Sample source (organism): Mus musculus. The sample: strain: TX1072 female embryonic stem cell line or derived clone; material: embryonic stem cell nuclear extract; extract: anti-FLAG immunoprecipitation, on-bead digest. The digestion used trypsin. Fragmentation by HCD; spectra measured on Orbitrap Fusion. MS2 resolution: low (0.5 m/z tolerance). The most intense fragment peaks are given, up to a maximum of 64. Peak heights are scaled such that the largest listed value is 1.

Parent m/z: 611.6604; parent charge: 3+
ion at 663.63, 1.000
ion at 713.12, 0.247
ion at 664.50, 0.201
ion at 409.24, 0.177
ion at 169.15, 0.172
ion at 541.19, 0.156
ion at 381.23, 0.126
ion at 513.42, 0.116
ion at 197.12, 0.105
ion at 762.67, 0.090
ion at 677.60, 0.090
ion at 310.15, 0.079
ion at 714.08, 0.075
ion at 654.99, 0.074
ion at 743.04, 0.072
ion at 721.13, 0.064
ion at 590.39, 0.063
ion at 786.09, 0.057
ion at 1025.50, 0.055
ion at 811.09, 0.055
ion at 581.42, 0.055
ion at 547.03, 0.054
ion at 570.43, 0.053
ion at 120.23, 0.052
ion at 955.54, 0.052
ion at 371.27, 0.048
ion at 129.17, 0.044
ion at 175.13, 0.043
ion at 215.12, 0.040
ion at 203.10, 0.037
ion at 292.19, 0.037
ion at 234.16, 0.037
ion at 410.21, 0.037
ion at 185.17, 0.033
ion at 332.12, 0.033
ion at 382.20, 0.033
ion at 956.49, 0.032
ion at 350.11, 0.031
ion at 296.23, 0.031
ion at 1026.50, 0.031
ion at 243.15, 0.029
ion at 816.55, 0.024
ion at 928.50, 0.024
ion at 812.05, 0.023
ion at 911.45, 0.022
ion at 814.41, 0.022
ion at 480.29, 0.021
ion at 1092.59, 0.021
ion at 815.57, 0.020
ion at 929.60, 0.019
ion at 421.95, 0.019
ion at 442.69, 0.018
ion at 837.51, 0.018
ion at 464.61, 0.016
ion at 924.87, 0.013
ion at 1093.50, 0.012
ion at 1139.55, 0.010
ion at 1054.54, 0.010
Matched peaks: 234.16 y2 +SK; 371.27 y3 +H; 581.42 y5 +PL; 663.63 y11 2+; 713.12 y12 2+ +V; 762.67 y13 2+ +V; 811.09 y14 2+ +P; 310.15 b3 +(pyro)-QTP; 409.24 b4 +V; 129.17 y1-H2O; 292.19 b3-H2O; 185.17 a2; 381.23 a4; 541.19 y9 2+ or y14 3+; 120.23 Imm-F; 410.21 b4 isotope
Possible identities:
  (pyro)-QTPVVPFRESQPLHSK (almost certain, 99%)
Monoisotopic mass: 1831.9581 Da
Matched intensity: 54%
Backbone bonds with an ion: 7 of 15
Protein: Signal-induced proliferation-associated 1-like protein 3 (Sipa1l3, G3X9J0)
Residues: 1110-1125